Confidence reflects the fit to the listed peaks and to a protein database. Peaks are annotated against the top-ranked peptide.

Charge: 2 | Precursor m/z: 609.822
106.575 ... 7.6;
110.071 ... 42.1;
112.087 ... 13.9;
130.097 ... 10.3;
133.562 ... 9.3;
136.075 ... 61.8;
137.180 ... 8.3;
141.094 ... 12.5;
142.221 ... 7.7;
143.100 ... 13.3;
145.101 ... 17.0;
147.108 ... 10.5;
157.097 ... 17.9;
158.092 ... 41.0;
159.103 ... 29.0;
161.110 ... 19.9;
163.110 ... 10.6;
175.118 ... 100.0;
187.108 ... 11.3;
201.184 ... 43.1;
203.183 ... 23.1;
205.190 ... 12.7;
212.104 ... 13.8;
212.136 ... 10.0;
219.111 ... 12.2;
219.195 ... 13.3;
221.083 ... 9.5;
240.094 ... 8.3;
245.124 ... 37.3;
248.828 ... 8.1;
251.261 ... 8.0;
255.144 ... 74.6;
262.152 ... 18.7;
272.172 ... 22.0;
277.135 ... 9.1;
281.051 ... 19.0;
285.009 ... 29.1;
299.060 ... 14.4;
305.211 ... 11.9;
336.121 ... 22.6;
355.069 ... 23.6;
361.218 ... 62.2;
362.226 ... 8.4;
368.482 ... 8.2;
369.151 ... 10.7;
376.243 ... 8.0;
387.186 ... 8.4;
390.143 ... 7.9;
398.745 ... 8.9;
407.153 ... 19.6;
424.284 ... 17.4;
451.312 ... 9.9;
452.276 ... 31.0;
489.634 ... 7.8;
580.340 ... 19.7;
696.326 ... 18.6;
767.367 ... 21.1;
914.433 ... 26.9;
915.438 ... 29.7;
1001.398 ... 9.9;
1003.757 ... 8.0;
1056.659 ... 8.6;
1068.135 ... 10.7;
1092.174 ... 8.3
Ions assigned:
- y1 +R, 175.12
- y2 +S, 262.15
- y3 +V, 361.22
- y6 +GYD, 696.33
- y7 +A, 767.37
- b1 +(itraq8)-F, 452.28
- b3 +AG, 580.34
- y1-17, 158.09
- y2-17, 245.12
- a1, 424.28
- internal AGYD, 407.15
- Imm-R-17, 112.09
- Imm-Y, 136.08
- tag ion, 305.21
ID: (itraq8)-FAGYDVSR (confident, 99%)
Modifications: an iTRAQ 8-plex tag on the N-terminus
Monoisotopic mass: 1217.6347 Da
Share of listed intensity explained: 38%
Backbone bonds with an ion: 6 of 7
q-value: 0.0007
From protein: Cytochrome b5 heme-binding domain-containing protein (PHATRDRAFT_49495, B7GAT1)
Organism: Phaeodactylum tricornutum
Residues the ladder does not order: Y4-D5

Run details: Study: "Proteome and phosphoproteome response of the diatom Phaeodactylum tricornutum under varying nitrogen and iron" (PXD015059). The sample was taken from Phaeodactylum tricornutum. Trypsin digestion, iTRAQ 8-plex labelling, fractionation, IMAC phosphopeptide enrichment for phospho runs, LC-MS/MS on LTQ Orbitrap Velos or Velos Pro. Conditions of this sample: material: cells. The protease used was trypsin. MS used: LTQ Orbitrap Velos.